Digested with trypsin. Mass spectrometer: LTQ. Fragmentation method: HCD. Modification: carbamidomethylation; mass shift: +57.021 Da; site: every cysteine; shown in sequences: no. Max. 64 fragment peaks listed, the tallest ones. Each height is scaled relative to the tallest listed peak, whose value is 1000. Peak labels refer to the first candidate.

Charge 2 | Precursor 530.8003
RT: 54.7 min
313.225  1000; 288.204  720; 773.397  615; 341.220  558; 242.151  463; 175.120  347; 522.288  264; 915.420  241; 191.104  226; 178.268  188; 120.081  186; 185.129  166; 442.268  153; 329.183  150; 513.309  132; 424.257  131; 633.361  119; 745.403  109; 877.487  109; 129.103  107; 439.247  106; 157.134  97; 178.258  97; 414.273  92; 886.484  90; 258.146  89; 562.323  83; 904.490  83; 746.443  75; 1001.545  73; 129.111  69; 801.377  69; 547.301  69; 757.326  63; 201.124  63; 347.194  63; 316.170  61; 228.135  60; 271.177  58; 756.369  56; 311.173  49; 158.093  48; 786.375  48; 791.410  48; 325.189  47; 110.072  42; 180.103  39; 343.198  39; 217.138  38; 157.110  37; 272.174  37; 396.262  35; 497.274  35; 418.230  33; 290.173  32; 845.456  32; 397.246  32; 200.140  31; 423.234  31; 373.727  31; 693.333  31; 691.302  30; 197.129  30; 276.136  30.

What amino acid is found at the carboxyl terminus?
R = arginine.

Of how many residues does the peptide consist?
Its length is 8 residues.

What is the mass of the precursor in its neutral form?
It is 1059.586 Da, since (m/z − 1.00728) × 2 gives that value.

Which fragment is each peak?
157.11,y1-H2O+
158.09,y1-NH3+
175.12,y1+
271.18,y2-NH3+
288.20,y2+
497.27,y4-NH3+
522.29,precursor-NH3++
547.30,b4+
745.40,a6+
756.37,b6-NH3+
773.40,b6+
791.41,y6+
886.48,b7+
904.49,y7+

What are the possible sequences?
RINYPEIR (prob. 99%)

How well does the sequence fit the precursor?
The calculated m/z equals 530.7985; accordingly, the error equals +3.3 ppm.

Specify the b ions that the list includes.
b4, b6 and b7.